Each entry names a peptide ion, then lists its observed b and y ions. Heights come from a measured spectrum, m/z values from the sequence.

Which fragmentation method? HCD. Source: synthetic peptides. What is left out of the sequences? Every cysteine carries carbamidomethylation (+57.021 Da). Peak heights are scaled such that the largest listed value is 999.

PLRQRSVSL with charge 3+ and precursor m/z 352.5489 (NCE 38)
132.102	799	y1
211.144	105	b2
219.134	239	y2
326.206	999	b5++
367.245	82	b3
369.722	623	b6++
419.256	158	b7++
423.251	340	y7++
462.772	56	b8++
479.793	113	y8++
495.304	89	b4
689.394	57	y6
738.437	52	b6

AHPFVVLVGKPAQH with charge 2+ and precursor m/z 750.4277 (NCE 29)
156.077	999	y1
209.103	965	b2
452.225	186	y4
453.224	135	b4
552.293	96	b5
637.342	347	y6
646.380	839	y12++
651.361	147	b6
736.410	247	y7
764.445	135	b7
849.494	177	y8
863.514	128	b8
948.562	218	y9
1291.752	643	y12

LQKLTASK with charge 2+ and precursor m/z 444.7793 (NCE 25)
147.113	161	y1
234.145	85	y2
242.150	553	b2
260.160	26	y5++
305.182	41	y3
324.208	37	y6++
370.245	13	b3
388.237	165	y7++
406.230	113	y4
483.329	42	b4
519.314	280	y5
584.377	11	b5
647.409	999	y6
655.414	26	b6
775.467	138	y7

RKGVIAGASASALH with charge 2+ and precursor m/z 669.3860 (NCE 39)
156.077	999	y1
269.161	131	y2
285.203	8	b2
340.198	18	y3
341.722	5	b7++
377.240	15	b8++
420.756	32	b9++
427.230	15	y4
441.293	10	b4
456.275	13	b10++
498.267	4	y5
499.791	16	b11++
535.309	8	b12++
554.377	19	b5
625.414	22	b6
682.436	19	b7
753.473	36	b8
840.505	24	b9
911.542	22	b10
998.574	41	b11
1069.611	129	b12
1182.695	73	b13

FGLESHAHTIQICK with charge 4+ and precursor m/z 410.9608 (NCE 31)
147.113	187	y1
205.097	166	b2
307.143	555	y2
420.228	200	y3
440.209	103	b8++
450.242	999	y7++
485.761	56	y8++
490.733	102	b9++
534.256	262	b5
548.286	245	y4
554.290	109	y9++
597.806	139	y10++
661.370	96	y5
762.418	115	y6
899.477	126	y7
970.514	60	y8

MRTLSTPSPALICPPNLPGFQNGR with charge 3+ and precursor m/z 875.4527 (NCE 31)
175.119	48	y1
232.140	23	y2
288.149	12	b2
346.183	30	y3
388.196	113	y7++
474.242	28	y4
486.253	49	b9++
502.281	25	b4
521.771	150	b10++
550.286	83	y10++
578.313	129	b11++
589.313	30	b5
598.812	999	y11++
621.310	20	y5
634.855	51	b12++
678.332	35	y6
678.828	81	y12++
690.360	85	b6
714.871	30	b13++
775.385	473	y7
874.445	159	b8
875.956	142	y16++
888.469	69	y8
925.487	19	b17++
1002.512	50	y9
1002.524	50	b19++
1042.535	255	b10
1099.564	260	y10
1155.619	252	b11
1196.617	773	y11
1268.703	216	b12
1356.648	270	y12
1428.734	238	b13
1469.732	38	y13

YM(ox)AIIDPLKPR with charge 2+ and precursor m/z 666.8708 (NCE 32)
175.119	108	y1
272.172	136	y2
311.106	324	b2
382.143	321	b3
400.267	50	y3
476.303	39	y8++
495.227	82	b4
511.821	45	y9++
585.339	50	y10++
608.311	36	b5
610.404	999	y5
725.430	177	y6
838.515	332	y7
951.599	110	y8
1022.636	422	y9

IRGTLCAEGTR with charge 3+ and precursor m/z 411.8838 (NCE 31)
175.119	368	y1
270.192	34	b2
276.167	75	y2
333.188	801	y3
347.153	25	y6++
428.262	380	b4
462.231	811	y4
533.268	999	y5
541.346	757	b5
560.780	23	y10++
693.298	254	y6
701.376	193	b6
772.413	102	b7

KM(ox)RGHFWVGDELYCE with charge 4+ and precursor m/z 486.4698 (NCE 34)
148.060	999	y1
308.091	512	y2
313.663	24	b5++
320.494	39	b7+++
387.197	142	b6++
410.866	28	b10+++
471.154	40	y3
480.237	520	b7++
529.771	218	b8++
558.282	77	b9++
615.795	462	b10++
626.319	70	b5
680.317	720	b11++
736.859	186	b12++
773.388	72	b6